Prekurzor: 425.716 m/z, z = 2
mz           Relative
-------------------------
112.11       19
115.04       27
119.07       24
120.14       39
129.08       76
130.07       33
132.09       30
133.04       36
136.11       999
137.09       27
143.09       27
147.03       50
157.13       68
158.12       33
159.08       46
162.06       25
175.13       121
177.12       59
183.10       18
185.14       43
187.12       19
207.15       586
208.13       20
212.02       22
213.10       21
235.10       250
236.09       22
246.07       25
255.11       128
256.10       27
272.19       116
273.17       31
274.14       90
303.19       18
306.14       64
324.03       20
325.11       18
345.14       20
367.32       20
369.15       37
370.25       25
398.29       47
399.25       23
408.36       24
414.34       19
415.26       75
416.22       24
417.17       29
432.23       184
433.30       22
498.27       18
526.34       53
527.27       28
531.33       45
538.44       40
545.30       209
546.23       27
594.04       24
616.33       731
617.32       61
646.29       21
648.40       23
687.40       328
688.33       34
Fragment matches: y1 175.13, y2 272.19, y3 432.23, y4 545.30, y5 616.33, y6 687.40, b2 235.10, b3 306.14, y1-H2O 157.13, y2-NH3 255.11, a2 207.15, y3 iso1 433.30, y4 iso1 546.23, y5 iso1 617.32, y6 iso1 688.33
Sequence: YAALC(cam)PR [99%]
Bond coverage: 6 of 6
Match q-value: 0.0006
Neutral mass: 849.417 Da

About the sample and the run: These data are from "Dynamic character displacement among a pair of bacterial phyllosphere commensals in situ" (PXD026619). Organisms in this study: Rhizobium sp. Leaf68 and Sphingomonas sp. Leaf257. Proteins were cut into peptides with trypsin. Fragmentation was carried out by HCD, with Orbitrap Fusion as the instrument. Fragment masses are of low resolution, good to about 0.5 m/z.